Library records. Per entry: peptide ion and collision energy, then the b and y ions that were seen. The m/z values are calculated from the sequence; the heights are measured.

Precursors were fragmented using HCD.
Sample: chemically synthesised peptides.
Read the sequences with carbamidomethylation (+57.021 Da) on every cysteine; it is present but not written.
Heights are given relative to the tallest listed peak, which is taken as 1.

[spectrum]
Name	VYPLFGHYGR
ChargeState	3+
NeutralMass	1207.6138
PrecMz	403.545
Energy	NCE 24
175.12 <0.02> y1
232.14 <0.03> y2
263.14 <0.14> b2
266.63 <0.05> y4++
295.15 <0.05> y5++
368.68 <0.24> y6++
395.20 <0.10> y3
425.22 <0.21> y7++
473.75 <1.00> y8++
532.26 <0.07> y4
555.28 <0.07> y9++
589.28 <0.27> y5
736.35 <0.63> y6
849.44 <0.14> y7
946.49 <0.01> y8

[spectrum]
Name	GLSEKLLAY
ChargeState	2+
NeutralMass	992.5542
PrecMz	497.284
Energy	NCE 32
171.11 <0.29> b2
182.08 <1.00> y1
253.12 <0.38> y2
258.14 <0.08> b3
371.23 <0.03> b7++
387.19 <0.03> b4
412.23 <0.01> y7++
479.29 <0.02> y4
515.28 <0.05> b5
607.38 <0.13> y5
628.37 <0.25> b6
736.42 <0.08> y6
741.45 <0.24> b7
812.49 <0.23> b8
823.46 <0.42> y7

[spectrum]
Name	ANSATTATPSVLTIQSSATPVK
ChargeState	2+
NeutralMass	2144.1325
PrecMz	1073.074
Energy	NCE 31
147.11 <0.05> y1
186.09 <0.09> b2
273.12 <0.14> b3
343.23 <0.20> y3
344.16 <0.07> b4
444.28 <0.09> y4
445.20 <0.06> b5
515.32 <0.04> y5
546.25 <0.06> b6
602.35 <0.06> y6
617.29 <0.04> b7
689.38 <0.13> y7
718.34 <0.06> b8
817.44 <0.17> y8
930.53 <0.09> y9
1031.57 <0.15> y10
1144.66 <0.18> y11
1243.73 <0.05> y12
1330.76 <0.06> y13
1427.81 <1.00> y14
1528.86 <0.26> y15
1599.90 <0.12> y16
1801.99 <0.03> y18

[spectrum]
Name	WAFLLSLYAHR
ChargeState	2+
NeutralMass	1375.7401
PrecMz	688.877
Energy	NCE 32
175.12 <0.36> y1
258.12 <0.61> b2
312.18 <0.09> y2
405.19 <0.38> b3
518.28 <0.06> b4
546.28 <0.15> y4
560.32 <0.14> y9++
659.36 <0.40> y5
746.39 <0.66> y6
859.48 <1.00> y7
972.56 <0.25> y8
1119.63 <0.34> y9
1190.67 <0.09> y10

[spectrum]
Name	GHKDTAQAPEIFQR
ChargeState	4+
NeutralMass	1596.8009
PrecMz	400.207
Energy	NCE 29
175.12 <0.24> y1
195.09 <0.09> b2
225.63 <0.10> y3++
303.18 <0.42> y2
305.65 <0.01> b6++
369.68 <0.04> b7++
395.22 <0.01> y6++
405.20 <0.26> b8++
438.21 <0.01> b4
450.25 <1.00> y3
453.73 <0.17> b9++
518.25 <0.14> b10++
563.33 <0.25> y4
610.29 <0.04> b6
692.37 <0.04> y5
738.35 <0.07> b7
809.39 <0.24> b8
1035.49 <0.02> b10

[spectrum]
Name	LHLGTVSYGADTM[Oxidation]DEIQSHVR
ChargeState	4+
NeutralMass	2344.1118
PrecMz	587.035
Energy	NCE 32
175.12 <0.23> y1
251.15 <0.46> b2
274.19 <0.21> y2
364.23 <0.25> b3
411.20 <0.05> y10+++
411.25 <0.18> y3
421.26 <0.07> b4
434.74 <0.07> y7++
492.25 <0.06> y8++
498.28 <0.56> y4
522.30 <0.22> b5
565.77 <0.25> y9++
616.29 <0.37> y10++
621.37 <0.31> b6
626.34 <0.75> y5
642.30 <0.09> y17+++
673.80 <0.39> y11++
708.40 <0.48> b7
709.32 <0.23> y12++
737.83 <1.00> y13++
739.42 <0.38> y6
819.36 <0.17> y14++
862.88 <0.14> y15++
868.46 <0.27> y7
928.49 <0.08> b9
983.49 <0.42> y8
1130.53 <0.14> y9

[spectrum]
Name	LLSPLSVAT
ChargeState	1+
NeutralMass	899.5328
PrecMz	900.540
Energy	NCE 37
120.07 <0.06> y1
191.10 <0.41> y2
227.18 <1.00> b2
290.17 <0.01> y3
314.21 <0.69> b3
411.26 <0.37> b4
524.34 <0.09> b5
587.34 <0.14> y6
611.38 <0.04> b6
710.44 <0.01> b7

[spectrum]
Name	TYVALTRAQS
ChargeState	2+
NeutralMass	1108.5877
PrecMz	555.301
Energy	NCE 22
106.05 <0.01> y1
234.11 <0.05> y2
265.12 <1.00> b2
305.15 <0.04> y3
338.19 <0.01> y6++
364.19 <0.44> b3
403.23 <0.02> b7++
423.25 <0.16> y8++
435.22 <0.20> b4
438.75 <0.02> b8++
461.25 <0.11> y4
502.78 <0.15> b9++
504.78 <0.03> y9++
548.31 <0.10> b5
562.29 <0.38> y5
649.36 <0.02> b6
675.38 <0.36> y6
746.42 <0.78> y7
805.46 <0.07> b7
845.48 <0.71> y8
876.49 <0.08> b8
1004.55 <0.01> b9
1008.55 <0.01> y9